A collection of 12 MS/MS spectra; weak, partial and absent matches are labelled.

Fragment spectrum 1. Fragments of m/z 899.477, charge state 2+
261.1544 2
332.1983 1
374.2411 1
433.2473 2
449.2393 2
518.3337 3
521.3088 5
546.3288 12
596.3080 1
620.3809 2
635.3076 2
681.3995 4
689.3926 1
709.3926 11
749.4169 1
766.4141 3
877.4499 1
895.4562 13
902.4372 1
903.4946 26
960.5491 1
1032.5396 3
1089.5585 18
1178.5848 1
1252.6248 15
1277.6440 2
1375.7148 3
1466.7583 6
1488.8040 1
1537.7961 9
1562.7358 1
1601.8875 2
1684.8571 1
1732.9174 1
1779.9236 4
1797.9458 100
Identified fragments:
  261.1544 y2
  332.1983 b3
  374.2411 y3
  433.2473 internal-FAK[hydroxyisobutyryl]
  449.2393 internal-AK[hydroxyisobutyryl]Y
  518.3337 a4
  521.3088 y4
  546.3288 b4
  596.3080 internal-FAK[hydroxyisobutyryl]Y
  620.3809 y5
  681.3995 a5
  709.3926 b5
  749.4169 y6
  766.4141 b6
  877.4499 b7-H2O
  895.4562 b7
  903.4946 y8
  1032.5396 y9
  1089.5585 y10
  1178.5848 b10
  1252.6248 y11
  1277.6440 b11
  1466.7583 y12
  1537.7961 b13
  1684.8571 y14
  1797.9458 parent
Putative IDs:
1. LFAK[hydroxyisobutyryl]YGEPGEVFINK (highly likely, 90%)
Theoretical neutral mass: 1796.9349 Da; Measured neutral mass: 1796.939 Da

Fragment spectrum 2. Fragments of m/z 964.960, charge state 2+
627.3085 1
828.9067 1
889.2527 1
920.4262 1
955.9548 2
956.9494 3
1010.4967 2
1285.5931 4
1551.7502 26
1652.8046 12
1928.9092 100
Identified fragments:
  627.3085 b6-H2O
  920.4262 b8
  955.9548 parent-H2O 2+
  1551.7502 y12
  1652.8046 y13
  1928.9092 parent
Putative IDs:
1. FETPGIM[Oxidation]QFTNEEK[hydroxyisobutyryl]R (less likely, 35%)
Measured neutral mass: 1927.905 Da

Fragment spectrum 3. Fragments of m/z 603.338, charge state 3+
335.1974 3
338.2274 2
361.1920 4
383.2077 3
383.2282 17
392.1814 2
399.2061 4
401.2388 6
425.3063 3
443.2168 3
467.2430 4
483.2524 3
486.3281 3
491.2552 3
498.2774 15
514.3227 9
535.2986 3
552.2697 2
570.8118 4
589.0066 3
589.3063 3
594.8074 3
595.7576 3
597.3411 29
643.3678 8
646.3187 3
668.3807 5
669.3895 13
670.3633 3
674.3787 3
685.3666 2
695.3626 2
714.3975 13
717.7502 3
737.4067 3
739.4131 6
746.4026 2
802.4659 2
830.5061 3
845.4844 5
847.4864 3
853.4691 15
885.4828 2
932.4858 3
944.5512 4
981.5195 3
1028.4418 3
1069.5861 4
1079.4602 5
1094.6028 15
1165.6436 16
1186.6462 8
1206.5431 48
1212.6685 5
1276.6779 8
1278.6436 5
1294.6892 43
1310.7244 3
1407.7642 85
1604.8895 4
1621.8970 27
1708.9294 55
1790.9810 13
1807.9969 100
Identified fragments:
  383.2282 b3-H2O
  399.2061 y3
  401.2388 b3
  486.3281 a4
  491.2552 y9 2+
  498.2774 y4
  514.3227 b4
  535.2986 b9 2+
  570.8118 b10 2+
  597.3411 y5
  643.3678 b5
  668.3807 y6
  714.3975 b6
  739.4131 y7
  853.4691 y8
  981.5195 y9
  1069.5861 b9
  1094.6028 y10
  1165.6436 y11
  1276.6779 y12-H2O
  1294.6892 y12
  1310.7244 b12
  1407.7642 y13
  1604.8895 y14-NH3
  1621.8970 y14
  1708.9294 y15
  1807.9969 parent
Putative IDs:
1. VSK[hydroxyisobutyryl]IEALQNAAVVHSR (highly likely, 85%)
Theoretical neutral mass: 1806.9952 Da; Measured neutral mass: 1806.992 Da

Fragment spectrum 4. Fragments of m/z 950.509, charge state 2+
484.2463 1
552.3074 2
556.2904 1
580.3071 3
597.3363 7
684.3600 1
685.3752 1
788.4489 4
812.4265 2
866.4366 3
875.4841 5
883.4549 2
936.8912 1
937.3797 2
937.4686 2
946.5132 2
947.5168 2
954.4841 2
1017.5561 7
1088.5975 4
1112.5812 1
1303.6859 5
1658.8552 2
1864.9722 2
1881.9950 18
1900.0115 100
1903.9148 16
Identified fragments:
  484.2463 b4
  580.3071 b5-NH3
  597.3363 b5
  684.3600 b6
  788.4489 y7
  812.4265 b7
  866.4366 b8-NH3
  875.4841 y8
  883.4549 b8
  937.4686 b9-NH3
  946.5132 y9
  947.5168 y9 isotope
  954.4841 b9
  1017.5561 y10
  1088.5975 y11
  1112.5812 b11
  1303.6859 y13
  1658.8552 y16
  1900.0115 parent
Putative IDs:
1. QLQNISQAAASGGAK[hydroxyisobutyryl]ELK (highly likely, 85%)
Theoretical neutral mass: 1899.0062 Da; Measured neutral mass: 1899.003 Da

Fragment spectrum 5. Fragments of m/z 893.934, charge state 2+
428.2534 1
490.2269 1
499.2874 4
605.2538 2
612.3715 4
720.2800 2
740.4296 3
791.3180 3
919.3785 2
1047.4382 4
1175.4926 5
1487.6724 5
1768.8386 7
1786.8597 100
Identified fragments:
  428.2534 b3
  490.2269 y4
  499.2874 b4
  605.2538 y5
  612.3715 b5
  720.2800 y6
  740.4296 b6
  791.3180 y7
  919.3785 y8
  1047.4382 y9
  1175.4926 y10
  1487.6724 y13
  1786.8597 parent
Putative IDs:
1. K[Carboxymethyl]IQALQQQADDAEDR (more likely than not, 70%)
Measured neutral mass: 1785.853 Da

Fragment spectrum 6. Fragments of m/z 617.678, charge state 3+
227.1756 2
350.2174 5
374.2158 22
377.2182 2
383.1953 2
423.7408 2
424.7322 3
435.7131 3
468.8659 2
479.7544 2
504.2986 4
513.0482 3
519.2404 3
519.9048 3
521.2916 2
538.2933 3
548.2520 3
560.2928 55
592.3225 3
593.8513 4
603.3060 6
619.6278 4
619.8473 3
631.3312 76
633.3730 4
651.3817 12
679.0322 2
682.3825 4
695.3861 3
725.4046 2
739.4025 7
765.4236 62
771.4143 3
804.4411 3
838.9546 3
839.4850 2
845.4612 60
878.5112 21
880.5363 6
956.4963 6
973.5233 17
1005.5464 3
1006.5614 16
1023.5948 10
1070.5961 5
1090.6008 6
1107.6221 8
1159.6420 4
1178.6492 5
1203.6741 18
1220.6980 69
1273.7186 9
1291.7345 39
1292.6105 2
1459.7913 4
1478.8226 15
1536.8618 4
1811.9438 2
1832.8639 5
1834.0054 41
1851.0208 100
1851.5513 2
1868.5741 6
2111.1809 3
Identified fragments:
  350.2174 b3
  374.2158 y4
  538.2933 b5
  560.2928 y5
  631.3312 y6
  633.3730 b6-H2O
  651.3817 b6
  739.4025 b12 2+
  765.4236 b7
  838.9546 b15 2+
  845.4612 y7
  878.5112 b8
  956.4963 y8-NH3
  973.5233 y8
  1006.5614 b9
  1203.6741 b10-NH3
  1220.6980 b10
  1273.7186 b11-H2O
  1291.7345 b11
  1459.7913 b12-H2O
  1851.0208 parent
Putative IDs:
1. LHVSTINLQK[hydroxyisobutyryl]AWGAAR (highly likely, 90%)
Theoretical neutral mass: 1850.0163 Da; Measured neutral mass: 1850.012 Da

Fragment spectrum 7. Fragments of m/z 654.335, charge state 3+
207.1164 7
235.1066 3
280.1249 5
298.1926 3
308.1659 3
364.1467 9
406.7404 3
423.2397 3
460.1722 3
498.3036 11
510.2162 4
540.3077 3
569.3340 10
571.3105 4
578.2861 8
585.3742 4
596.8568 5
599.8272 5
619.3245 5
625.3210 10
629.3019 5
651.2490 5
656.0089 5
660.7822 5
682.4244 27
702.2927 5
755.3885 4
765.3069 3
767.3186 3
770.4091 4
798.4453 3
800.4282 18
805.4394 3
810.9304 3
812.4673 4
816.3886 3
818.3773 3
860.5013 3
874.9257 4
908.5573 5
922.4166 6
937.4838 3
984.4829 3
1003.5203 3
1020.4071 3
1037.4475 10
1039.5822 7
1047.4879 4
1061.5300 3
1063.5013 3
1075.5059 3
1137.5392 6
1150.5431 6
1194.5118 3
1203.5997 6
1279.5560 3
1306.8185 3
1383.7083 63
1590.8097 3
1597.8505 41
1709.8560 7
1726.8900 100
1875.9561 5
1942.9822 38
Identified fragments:
  207.1164 a2
  235.1066 b2
  364.1467 b3
  498.3036 y4
  510.2162 b8-H2O 2+
  569.3340 y5
  578.2861 b4
  625.3210 y15 3+
  682.4244 y6
  922.4166 b7
  937.4838 y15 2+
  1020.4071 b8-NH3
  1037.4475 b8
  1039.5822 y9
  1150.5431 b9
  1279.5560 b10
  1383.7083 y12
  1597.8505 y13
  1709.8560 y14-NH3
  1726.8900 y14
Putative IDs:
1. SFEK[hydroxyisobutyryl]SQEDLEIALTHK (more likely than not, 80%)
Measured neutral mass: 1959.983 Da

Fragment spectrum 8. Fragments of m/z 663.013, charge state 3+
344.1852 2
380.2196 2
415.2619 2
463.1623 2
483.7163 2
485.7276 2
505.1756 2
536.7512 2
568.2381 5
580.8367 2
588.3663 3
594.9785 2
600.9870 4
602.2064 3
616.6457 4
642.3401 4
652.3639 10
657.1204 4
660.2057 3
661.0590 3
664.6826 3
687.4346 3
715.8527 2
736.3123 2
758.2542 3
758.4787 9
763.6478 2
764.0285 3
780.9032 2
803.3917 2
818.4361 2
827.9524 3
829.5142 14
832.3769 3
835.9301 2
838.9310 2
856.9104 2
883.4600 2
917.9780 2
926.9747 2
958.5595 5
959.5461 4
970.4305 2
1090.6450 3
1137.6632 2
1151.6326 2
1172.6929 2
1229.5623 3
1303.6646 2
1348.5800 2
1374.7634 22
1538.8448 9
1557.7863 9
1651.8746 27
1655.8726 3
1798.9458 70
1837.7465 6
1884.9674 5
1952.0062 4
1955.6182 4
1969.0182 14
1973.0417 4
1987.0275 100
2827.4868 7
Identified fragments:
  415.2619 y8 2+
  588.3663 y5
  652.3639 y11 2+
  687.4346 y6
  758.4787 y7
  829.5142 y8
  856.9104 b15 2+
  958.5595 y9
  1172.6929 y10
  1229.5623 b10
  1374.7634 y12
  1651.8746 y14
  1798.9458 y15
  1987.0275 parent
Putative IDs:
1. TSFNYAMK[hydroxyisobutyryl]EAAVEALKK (highly likely, 90%)
Theoretical neutral mass: 1986.0132 Da; Measured neutral mass: 1986.017 Da

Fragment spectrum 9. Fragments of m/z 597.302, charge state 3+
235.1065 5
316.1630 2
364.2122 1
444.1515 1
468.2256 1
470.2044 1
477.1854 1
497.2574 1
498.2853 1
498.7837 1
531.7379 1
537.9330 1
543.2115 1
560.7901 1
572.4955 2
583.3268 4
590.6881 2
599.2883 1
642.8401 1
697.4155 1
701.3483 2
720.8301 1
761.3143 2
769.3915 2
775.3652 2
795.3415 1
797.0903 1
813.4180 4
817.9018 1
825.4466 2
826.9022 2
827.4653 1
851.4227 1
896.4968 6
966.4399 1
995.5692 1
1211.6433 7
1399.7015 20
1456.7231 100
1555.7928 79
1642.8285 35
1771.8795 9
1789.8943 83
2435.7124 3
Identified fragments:
  235.1065 b2
  316.1630 b3-H2O
  498.2853 y8 2+
  583.3268 y4
  769.3915 y14-H2O 2+
  795.3415 b8
  825.4466 y6
  896.4968 y7
  995.5692 y8
  1211.6433 y10
  1399.7015 y12
  1456.7231 y13
  1555.7928 y14
  1642.8285 y15
  1789.8943 parent
Putative IDs:
1. FSVGGMTDVAEIK[hydroxyisobutyryl]GHR (highly likely, 85%)
Theoretical neutral mass: 1788.8829 Da; Measured neutral mass: 1788.884 Da

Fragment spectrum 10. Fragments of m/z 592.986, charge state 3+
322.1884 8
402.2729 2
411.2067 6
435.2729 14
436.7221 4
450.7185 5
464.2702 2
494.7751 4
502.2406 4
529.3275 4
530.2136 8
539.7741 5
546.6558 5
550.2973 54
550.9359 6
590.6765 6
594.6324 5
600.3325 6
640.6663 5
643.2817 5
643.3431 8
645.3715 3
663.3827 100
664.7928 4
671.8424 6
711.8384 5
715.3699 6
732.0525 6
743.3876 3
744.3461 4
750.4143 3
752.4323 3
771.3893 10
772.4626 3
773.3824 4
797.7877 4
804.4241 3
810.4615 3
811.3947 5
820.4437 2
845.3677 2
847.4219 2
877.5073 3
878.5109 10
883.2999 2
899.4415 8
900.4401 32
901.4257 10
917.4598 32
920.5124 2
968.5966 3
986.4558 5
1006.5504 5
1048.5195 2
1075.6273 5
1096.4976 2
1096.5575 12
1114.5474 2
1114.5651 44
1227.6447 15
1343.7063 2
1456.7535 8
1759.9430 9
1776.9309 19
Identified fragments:
  322.1884 y2
  435.2729 y3
  450.7185 b8 2+
  494.7751 y7-H2O 2+
  550.2973 y4
  645.3715 y5-H2O
  663.3827 y5
  671.8424 b11 2+
  771.3893 b7
  877.5073 y6
  900.4401 b8
  1006.5504 y7
  1096.5575 b9-H2O
  1114.5651 b9
  1227.6447 b10
  1776.9309 parent
Putative IDs:
1. KIGLDDEEK[hydroxyisobutyryl]LDLFR (about even, 40%)
Measured neutral mass: 1775.936 Da

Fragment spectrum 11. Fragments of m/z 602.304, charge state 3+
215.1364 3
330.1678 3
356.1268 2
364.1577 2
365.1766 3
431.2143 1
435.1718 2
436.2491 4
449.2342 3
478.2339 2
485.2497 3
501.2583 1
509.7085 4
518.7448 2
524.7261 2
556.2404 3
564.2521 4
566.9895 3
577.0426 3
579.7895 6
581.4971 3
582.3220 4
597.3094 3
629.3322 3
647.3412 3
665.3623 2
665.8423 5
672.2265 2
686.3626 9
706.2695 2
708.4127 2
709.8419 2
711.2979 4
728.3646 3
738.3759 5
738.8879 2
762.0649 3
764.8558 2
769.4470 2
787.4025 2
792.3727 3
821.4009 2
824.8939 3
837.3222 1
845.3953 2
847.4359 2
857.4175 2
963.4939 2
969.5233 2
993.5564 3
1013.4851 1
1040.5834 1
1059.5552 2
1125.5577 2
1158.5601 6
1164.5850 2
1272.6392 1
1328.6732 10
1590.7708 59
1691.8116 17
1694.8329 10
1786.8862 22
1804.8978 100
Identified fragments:
  215.1364 b2
  330.1678 b3
  431.2143 internal-SK[hydroxyisobutyryl]E
  579.7895 y9 2+
  629.3322 b6-H2O
  647.3412 b6
  728.3646 y6
  738.3759 y12 2+
  1158.5601 y9
  1164.5850 b10
  1328.6732 y11
  1590.7708 y13
  1691.8116 y14
  1804.8978 parent
Putative IDs:
1. LTDFGLSK[hydroxyisobutyryl]ESIDHEK (highly likely, 85%)
Theoretical neutral mass: 1803.8891 Da; Measured neutral mass: 1803.890 Da

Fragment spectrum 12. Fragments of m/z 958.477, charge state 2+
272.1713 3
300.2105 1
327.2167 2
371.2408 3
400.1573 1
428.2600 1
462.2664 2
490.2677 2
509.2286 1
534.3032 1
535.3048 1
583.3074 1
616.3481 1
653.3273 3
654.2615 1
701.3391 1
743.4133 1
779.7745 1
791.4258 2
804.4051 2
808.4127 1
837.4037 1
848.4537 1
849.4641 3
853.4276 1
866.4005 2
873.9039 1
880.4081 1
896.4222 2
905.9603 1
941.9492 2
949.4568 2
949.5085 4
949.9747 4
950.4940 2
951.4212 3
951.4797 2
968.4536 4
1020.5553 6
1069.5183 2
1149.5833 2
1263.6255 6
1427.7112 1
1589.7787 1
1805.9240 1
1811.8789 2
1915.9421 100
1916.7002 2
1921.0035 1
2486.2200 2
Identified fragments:
  272.1713 y2
  371.2408 y3
  490.2677 b4
  534.3032 y4
  653.3273 b5
  791.4258 y6
  848.4537 y7
  896.4222 b7
  949.4568 b8-H2O
  949.5085 y8
  949.9747 parent-NH3 2+
  1020.5553 y9
  1149.5833 y10
  1263.6255 y11
  1589.7787 y13
  1915.9421 parent
Putative IDs:
1. INVYYNEATGGK[Lactyl]YVPR (highly likely, 90%)
Theoretical neutral mass: 1914.9476 Da; Measured neutral mass: 1914.939 Da

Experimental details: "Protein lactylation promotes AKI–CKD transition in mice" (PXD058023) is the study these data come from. The biological source of the sample is Mus musculus. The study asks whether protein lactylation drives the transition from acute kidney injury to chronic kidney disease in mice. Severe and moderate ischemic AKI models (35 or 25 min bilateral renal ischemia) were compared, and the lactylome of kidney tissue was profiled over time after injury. Proteolytic enzyme: trypsin. MS instrument: timsTOF Pro. The software merged each recognised isotope cluster into one peak at charge 1.